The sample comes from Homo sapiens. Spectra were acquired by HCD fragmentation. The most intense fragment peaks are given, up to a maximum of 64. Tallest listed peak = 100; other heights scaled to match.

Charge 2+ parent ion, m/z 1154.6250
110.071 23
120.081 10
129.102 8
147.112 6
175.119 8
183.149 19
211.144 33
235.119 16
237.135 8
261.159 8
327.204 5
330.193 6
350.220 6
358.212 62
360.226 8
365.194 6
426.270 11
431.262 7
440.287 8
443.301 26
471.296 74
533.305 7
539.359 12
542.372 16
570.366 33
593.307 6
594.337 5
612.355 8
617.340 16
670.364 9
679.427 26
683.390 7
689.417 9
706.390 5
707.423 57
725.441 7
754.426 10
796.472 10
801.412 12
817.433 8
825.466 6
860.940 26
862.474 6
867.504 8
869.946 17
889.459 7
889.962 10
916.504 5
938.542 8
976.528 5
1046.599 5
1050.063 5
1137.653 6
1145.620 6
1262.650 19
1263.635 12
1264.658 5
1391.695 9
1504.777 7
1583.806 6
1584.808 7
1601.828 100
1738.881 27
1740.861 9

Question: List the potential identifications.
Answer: PLFLVHPIEGSTTVFHSLASR
Confidence: 99%

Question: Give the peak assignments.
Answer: 110.071 is H immonium, 120.081 is F immonium, 175.119 is y1, 183.149 is a2, 211.144 is b2, 235.119 is int(HP), 237.135 is int(VH), 261.159 is int(LF), 350.220 is int(LVH), 358.212 is b3, 360.226 is int(FLV), 443.301 is a4, 471.296 is b4, 533.305 is y5, 542.372 is a5, 570.366 is b5, 670.364 is y6, 679.427 is a6, 689.417 is b6-H2O, 707.423 is b6, 801.412 is y15²⁺, 817.433 is y7, 860.940 is y16-H2O²⁺, 869.946 is y16²⁺, 916.504 is y8, 1046.599 is b9, 1145.620 is precursor-H2O²⁺, 1262.650 is y12, 1391.695 is y13, 1504.777 is y14, 1583.806 is y15-H2O, 1584.808 is y15-NH3, 1601.828 is y15, 1738.881 is y16

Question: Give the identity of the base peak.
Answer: m/z 1601.828, ion y15, the last 15 residues (PIEGSTTVFHSLASR), charge 1+.

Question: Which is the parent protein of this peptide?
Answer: Fatty acid synthase (FASN, P49327), residues 2243 to 2263.